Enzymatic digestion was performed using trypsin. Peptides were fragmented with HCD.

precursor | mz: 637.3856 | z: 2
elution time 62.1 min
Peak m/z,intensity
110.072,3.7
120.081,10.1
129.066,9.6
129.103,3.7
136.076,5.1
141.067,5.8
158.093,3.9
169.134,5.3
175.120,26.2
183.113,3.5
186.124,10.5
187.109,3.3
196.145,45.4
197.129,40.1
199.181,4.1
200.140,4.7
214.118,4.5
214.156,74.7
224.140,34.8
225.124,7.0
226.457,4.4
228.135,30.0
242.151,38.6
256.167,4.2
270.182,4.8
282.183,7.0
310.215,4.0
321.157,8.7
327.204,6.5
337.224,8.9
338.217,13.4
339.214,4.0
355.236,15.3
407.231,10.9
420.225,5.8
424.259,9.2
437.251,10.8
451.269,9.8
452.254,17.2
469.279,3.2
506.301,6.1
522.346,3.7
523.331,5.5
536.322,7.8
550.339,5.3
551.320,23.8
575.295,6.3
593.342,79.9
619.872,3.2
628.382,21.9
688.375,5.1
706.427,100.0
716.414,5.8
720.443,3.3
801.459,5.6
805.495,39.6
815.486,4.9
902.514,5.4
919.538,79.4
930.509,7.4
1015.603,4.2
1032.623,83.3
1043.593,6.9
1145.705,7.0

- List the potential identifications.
  QLLNVLGVVYR (confidence 99%)

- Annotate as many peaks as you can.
  136.076: imm Y; 158.093: y1-NH3; 175.120: y1; 186.124: int. NV-CO; 200.140: int. LN-CO; 214.118: int. NV; 214.156: a2; 224.140: b2-H2O; 225.124: b2-NH3; 228.135: int. LN; 242.151: b2; 256.167: int. GVV; 270.182: int. VLG; 321.157: y2-NH3; 327.204: int. LNV; 337.224: b3-H2O; 355.236: b3; 420.225: y3-NH3; 437.251: y3; 451.269: b4-H2O; 452.254: b4-NH3; 469.279: b4; 536.322: y4; 550.339: b5-H2O; 551.320: b5-NH3; 593.342: y5; 628.382: precursor-H2O^2; 706.427: y6; 720.443: b7-H2O; 805.495: y7; 902.514: y8-NH3; 919.538: y8; 1015.603: y9-NH3; 1032.623: y9; 1145.705: y10

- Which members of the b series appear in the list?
  b2, b3 and b4.

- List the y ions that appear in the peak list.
  y1, y3, y4, y5, y6, y7, y8, y9 and y10.

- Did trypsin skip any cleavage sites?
  Zero.

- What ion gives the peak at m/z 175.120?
  That's y1 at m/z 175.120, in other words the last residue (R), charge 1+.